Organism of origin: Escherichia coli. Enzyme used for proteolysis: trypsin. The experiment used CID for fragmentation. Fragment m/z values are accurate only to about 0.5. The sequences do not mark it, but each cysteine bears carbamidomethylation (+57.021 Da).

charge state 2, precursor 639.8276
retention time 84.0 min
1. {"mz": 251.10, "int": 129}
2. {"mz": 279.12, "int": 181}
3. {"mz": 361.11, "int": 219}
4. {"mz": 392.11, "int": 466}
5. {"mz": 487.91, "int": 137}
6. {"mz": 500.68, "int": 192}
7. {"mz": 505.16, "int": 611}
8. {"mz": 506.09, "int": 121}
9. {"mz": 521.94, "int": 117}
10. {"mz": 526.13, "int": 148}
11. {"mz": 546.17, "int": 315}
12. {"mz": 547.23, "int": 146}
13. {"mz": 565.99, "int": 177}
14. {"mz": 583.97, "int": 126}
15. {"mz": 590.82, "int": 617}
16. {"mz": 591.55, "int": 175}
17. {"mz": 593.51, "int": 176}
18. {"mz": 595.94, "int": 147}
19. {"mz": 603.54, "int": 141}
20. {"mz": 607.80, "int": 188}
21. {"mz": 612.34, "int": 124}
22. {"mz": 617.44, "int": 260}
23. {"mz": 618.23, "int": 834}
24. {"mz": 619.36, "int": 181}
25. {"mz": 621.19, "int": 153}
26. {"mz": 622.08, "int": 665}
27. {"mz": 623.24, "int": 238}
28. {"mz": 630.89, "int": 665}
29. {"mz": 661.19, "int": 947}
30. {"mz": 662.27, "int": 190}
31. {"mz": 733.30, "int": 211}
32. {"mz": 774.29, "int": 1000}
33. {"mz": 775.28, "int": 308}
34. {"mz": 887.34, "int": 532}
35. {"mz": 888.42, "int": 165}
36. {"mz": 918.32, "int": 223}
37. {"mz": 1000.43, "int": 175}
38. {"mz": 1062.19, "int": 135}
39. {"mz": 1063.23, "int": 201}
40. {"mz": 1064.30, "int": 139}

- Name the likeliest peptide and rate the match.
  DYLLIDGQWR - 0.99

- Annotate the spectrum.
  - 251.10: a2
- 279.12: b2
- 361.11: y2
- 392.11: b3
- 500.68: y8 2+
- 505.16: b4
- 506.09: b4 isotope
- 546.17: y4
- 547.23: y4 isotope
- 618.23: b5
- 619.36: b5 isotope
- 630.89: parent-H2O 2+
- 661.19: y5
- 662.27: y5 isotope
- 733.30: b6
- 774.29: y6
- 775.28: y6 isotope
- 887.34: y7
- 888.42: y7 isotope
- 918.32: b8
- 1000.43: y8

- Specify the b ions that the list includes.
  b2, b3, b4, b5, b6 and b8.

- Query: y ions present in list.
  y2, y4, y5, y6, y7 and y8.

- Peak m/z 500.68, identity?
  m/z 500.68 corresponds to y8 2+, i.e. the last 8 residues (LLIDGQWR), charge 2+.